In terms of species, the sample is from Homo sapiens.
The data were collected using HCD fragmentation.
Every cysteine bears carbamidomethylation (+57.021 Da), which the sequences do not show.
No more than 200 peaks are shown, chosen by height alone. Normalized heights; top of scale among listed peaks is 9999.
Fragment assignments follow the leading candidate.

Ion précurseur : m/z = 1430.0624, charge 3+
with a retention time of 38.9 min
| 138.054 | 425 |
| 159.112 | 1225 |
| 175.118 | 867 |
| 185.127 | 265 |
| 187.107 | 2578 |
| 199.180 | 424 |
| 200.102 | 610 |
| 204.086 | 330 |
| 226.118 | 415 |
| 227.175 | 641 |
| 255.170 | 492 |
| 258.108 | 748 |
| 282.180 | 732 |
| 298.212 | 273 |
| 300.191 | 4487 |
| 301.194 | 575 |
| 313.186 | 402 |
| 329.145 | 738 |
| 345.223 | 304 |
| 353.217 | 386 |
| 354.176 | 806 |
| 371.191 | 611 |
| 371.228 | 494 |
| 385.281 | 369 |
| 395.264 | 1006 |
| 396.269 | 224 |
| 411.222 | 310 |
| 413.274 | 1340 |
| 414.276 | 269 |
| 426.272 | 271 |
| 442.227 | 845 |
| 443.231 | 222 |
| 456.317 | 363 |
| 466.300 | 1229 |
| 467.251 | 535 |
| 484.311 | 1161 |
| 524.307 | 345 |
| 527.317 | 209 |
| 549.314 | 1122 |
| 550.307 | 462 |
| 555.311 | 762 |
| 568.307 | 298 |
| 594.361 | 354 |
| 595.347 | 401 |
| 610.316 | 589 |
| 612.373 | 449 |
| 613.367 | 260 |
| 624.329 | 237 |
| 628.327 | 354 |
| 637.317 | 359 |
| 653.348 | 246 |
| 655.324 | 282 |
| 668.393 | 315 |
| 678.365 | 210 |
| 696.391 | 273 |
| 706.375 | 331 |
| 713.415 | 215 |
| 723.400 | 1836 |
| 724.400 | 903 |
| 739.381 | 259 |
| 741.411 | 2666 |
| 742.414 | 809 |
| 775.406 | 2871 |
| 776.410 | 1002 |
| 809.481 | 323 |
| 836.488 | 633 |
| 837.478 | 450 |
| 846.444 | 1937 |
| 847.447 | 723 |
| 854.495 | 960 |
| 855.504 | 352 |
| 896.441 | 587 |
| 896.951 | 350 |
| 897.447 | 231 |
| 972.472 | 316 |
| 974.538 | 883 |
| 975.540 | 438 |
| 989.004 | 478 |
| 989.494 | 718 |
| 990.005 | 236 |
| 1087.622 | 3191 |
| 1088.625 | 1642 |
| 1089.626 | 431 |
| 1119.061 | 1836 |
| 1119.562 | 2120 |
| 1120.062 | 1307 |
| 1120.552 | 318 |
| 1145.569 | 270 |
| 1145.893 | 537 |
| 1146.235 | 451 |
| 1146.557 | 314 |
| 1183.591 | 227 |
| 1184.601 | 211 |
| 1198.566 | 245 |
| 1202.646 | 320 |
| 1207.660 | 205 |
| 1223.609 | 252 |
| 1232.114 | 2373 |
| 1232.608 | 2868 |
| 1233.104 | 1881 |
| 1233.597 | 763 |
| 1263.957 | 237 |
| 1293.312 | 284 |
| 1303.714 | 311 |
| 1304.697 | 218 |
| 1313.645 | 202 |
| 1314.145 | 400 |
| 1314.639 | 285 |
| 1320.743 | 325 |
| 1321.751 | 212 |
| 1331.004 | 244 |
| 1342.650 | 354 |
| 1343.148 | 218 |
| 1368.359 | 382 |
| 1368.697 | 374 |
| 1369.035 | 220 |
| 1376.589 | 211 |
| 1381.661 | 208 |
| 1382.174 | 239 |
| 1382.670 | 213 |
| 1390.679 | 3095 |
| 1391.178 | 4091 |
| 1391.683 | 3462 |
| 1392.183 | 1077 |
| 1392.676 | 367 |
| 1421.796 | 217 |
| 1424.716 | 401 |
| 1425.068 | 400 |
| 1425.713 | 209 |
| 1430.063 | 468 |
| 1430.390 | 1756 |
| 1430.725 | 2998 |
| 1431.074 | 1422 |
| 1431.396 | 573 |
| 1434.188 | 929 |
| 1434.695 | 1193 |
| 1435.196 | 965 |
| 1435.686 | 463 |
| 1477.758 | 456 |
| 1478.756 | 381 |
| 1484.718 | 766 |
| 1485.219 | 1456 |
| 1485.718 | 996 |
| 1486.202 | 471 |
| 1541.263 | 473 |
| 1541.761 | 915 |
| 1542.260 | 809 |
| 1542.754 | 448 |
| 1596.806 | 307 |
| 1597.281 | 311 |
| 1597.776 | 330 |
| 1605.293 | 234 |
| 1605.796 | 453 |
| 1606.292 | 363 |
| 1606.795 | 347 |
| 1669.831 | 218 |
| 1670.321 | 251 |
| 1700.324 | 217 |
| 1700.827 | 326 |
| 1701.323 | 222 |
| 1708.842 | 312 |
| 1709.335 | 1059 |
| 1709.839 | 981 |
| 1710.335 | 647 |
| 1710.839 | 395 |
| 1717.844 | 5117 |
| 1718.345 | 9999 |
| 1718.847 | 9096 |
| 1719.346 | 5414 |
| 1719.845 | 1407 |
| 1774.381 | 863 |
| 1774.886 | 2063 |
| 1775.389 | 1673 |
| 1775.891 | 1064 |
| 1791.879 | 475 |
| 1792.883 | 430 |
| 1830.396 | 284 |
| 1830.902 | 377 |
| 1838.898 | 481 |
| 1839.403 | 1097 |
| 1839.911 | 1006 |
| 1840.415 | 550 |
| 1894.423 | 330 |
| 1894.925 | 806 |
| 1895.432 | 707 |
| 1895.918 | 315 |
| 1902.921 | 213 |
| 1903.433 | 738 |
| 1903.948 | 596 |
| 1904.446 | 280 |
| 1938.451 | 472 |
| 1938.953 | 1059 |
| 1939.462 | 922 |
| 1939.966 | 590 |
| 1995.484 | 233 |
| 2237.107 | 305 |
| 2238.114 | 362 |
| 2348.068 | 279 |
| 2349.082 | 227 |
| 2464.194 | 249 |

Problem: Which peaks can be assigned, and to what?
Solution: 175.118 = y1+ +R, 345.223 = y3+ +AV, 549.314 = y5+ +GF, 775.406 = y7+ +PE, 846.444 = y8+ +A, 974.538 = y9+ +K, 1087.622 = y10+ +I, 1202.646 = y11+ +D, 1477.758 = y14+ +SST, 739.381 = y14++, 1791.879 = y17+ +GQE, 896.441 = y17++, 989.004 = y19++ +GK, 2237.107 = y21+ +PY, 1119.061 = y21++, 1183.591 = y22++ +E, 1232.114 = y23++ +P, 1313.645 = y24++ +Y, 1390.679 = y26++ +PG, 1434.188 = y27++ +S, 1484.718 = y28++ +T, 1541.263 = y29++ +L, 1605.293 = y30++ +Q, 1717.844 = y32++ +PQ, 1774.381 = y33++ +L, 1838.898 = y34++ +E, 1902.921 = y35++ +Q, 1938.451 = y36++ +A, 187.107 = b2+ +SV, 300.191 = b3+ +L, 413.274 = b4+ +L, 484.311 = b5+ +A, 612.373 = b6+ +Q, 741.411 = b7+ +E, 854.495 = b8+ +L, 1207.660 = b11+ +PQQ, 1320.743 = b12+ +L, 1421.796 = b13+ +T, 1381.661 = y26-H2O++, 1708.842 = y32-H2O++, 1709.335 = y32-NH3++, 1830.396 = y34-NH3++, 1894.423 = y35-NH3++, 282.180 = b3-H2O+, 395.264 = b4-H2O+, 466.300 = b5-H2O+, 594.361 = b6-H2O+, 595.347 = b6-NH3+, 723.400 = b7-H2O+, 836.488 = b8-H2O+, 159.112 = a2+, 385.281 = a4+, 456.317 = a5+, 713.415 = a7+, 1430.063 = parent+++, 185.127 = internal LA, 199.180 = internal LL-CO, 200.102 = internal AQ, 226.118 = internal PQ, 227.175 = internal LL, 258.108 = internal QE, 298.212 = internal LLA, 313.186 = internal LAQ, 329.145 = internal AQE, 354.176 = internal PQQ, 371.191 = internal QEL, 426.272 = internal LLAQ, 442.227 = internal LAQE, 568.307 = internal PQQLT, 301.194 = b3+ 13C, 396.269 = b4-H2O+ 13C, 414.276 = b4+ 13C, 443.231 = internal LAQE 13C, 724.400 = b7-H2O+ 13C, 742.414 = b7+ 13C, 776.410 = y7+ 13C, 847.447 = y8+ 13C, 855.504 = b8+ 13C, 896.951 = y17++ 13C, 897.447 = y17++ 13C2, 975.540 = y9+ 13C, 1088.625 = y10+ 13C, 1089.626 = y10+ 13C2, 1119.562 = y21++ 13C, 1120.062 = y21++ 13C2, 1232.608 = y23++ 13C, 1233.104 = y23++ 13C2, 1233.597 = y23++ 13C3, 1314.145 = y24++ 13C, 1314.639 = y24++ 13C2, 1321.751 = b12+ 13C, 1382.174 = y26-H2O++ 13C, 1382.670 = y26-H2O++ 13C2, 1391.178 = y26++ 13C, 1391.683 = y26++ 13C2, 1392.183 = y26++ 13C3, 1430.390 = parent+++ 13C, 1430.725 = parent+++ 13C2, 1434.695 = y27++ 13C, 1435.196 = y27++ 13C2, 1435.686 = y27++ 13C3, 1478.756 = y14+ 13C, 1485.219 = y28++ 13C, 1485.718 = y28++ 13C2, 1541.761 = y29++ 13C, 1542.260 = y29++ 13C2, 1542.754 = y29++ 13C3, 1605.796 = y30++ 13C, 1606.292 = y30++ 13C2, 1606.795 = y30++ 13C3, 1709.839 = y32-NH3++ 13C, 1710.335 = y32-NH3++ 13C2, 1710.839 = y32-NH3++ 13C3, 1718.345 = y32++ 13C, 1718.847 = y32++ 13C2, 1719.346 = y32++ 13C3, 1774.886 = y33++ 13C, 1775.389 = y33++ 13C2, 1775.891 = y33++ 13C3, 1792.883 = y17+ 13C, 1830.902 = y34-NH3++ 13C, 1839.403 = y34++ 13C, 1839.911 = y34++ 13C2, 1840.415 = y34++ 13C3, 1894.925 = y35-NH3++ 13C, 1895.432 = y35-NH3++ 13C2, 1895.918 = y35-NH3++ 13C3, 1903.433 = y35++ 13C, 1903.948 = y35++ 13C2, 1904.446 = y35++ 13C3, 1938.953 = y36++ 13C, 1939.462 = y36++ 13C2, 1939.966 = y36++ 13C3, 2238.114 = y21+ 13C

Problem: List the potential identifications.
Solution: SVLLAQELPQQLTSPGYPEPYGKGQESSTDIKAPEGFAVR
Estimated probability: 99%
Competing matches: -

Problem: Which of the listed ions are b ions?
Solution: b2, b3, b4, b5, b6, b7, b8, b11, b12 and b13.